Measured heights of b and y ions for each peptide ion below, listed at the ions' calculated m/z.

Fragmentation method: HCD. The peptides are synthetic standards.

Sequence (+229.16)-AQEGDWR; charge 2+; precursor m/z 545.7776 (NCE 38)
175.119 [17] y1
301.207 [9] b1
361.198 [100] y2
429.266 [6] b2
533.247 [3] y4
558.308 [7] b3
615.330 [3] b4
730.357 [59] b5
790.348 [2] y6
916.436 [2] b6

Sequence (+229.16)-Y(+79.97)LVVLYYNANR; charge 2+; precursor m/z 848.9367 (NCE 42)
175.119 [83] y1
289.162 [13] y2
360.199 [21] y3
473.200 [100] b1
474.242 [14] y4
586.284 [72] b2
637.305 [18] y5
685.352 [98] b3
784.421 [93] b4
800.369 [23] y6
897.505 [57] b5
913.453 [26] y7
1012.521 [22] y8
1060.568 [11] b6
1111.589 [14] y9
1224.674 [16] y10
1522.754 [3] b10

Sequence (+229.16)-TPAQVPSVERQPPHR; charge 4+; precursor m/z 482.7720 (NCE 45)
175.119 [73] y1
312.178 [4] y2
331.218 [100] b1
395.725 [8] y6^2
409.231 [10] y3
428.271 [3] b2
460.246 [3] y7^2
499.308 [84] b3
506.283 [33] y4
509.781 [4] y8^2
553.297 [20] y9^2
585.323 [2] b14^3
601.823 [31] y10^2
627.366 [64] b4
634.342 [11] y5
651.357 [5] y11^2
726.435 [3] b5

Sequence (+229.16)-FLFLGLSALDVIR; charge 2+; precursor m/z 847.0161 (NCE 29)
175.119 [48] y1
288.203 [9] y2
377.239 [74] b1
387.271 [100] y3
490.323 [67] b2
502.298 [8] y4
615.382 [6] y5
637.391 [60] b3
686.420 [16] y6
750.475 [55] b4
773.452 [26] y7
807.497 [29] b5
886.536 [13] y8
920.581 [28] b6
943.557 [69] y9
1007.613 [17] b7
1056.641 [45] y10
1078.650 [16] b8
1191.734 [11] b9
1203.710 [63] y11
1306.761 [64] b10
1316.794 [50] y12
1405.829 [14] b11
1518.913 [16] b12

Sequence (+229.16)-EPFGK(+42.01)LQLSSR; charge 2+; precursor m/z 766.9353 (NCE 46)
175.119 [56] y1
262.151 [15] y2
349.183 [15] y3
359.213 [100] b1
456.266 [12] b2
462.267 [15] y4
590.326 [8] y5
603.334 [9] b3
660.355 [17] b4
703.410 [9] y6
830.461 [31] b5
873.515 [3] y7
930.537 [10] y8
943.545 [5] b6
1071.604 [2] b7
1077.605 [6] y9
1174.658 [19] y10

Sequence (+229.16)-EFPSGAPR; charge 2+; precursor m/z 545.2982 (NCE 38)
175.119 [45] y1
272.172 [28] y2
292.661 [3] y6^2
343.209 [6] y3
359.213 [100] b1
400.230 [9] y4
487.262 [7] y5
506.281 [72] b2
584.315 [64] y6
603.334 [3] b3
690.366 [10] b4
731.383 [60] y7
747.387 [49] b5
818.425 [57] b6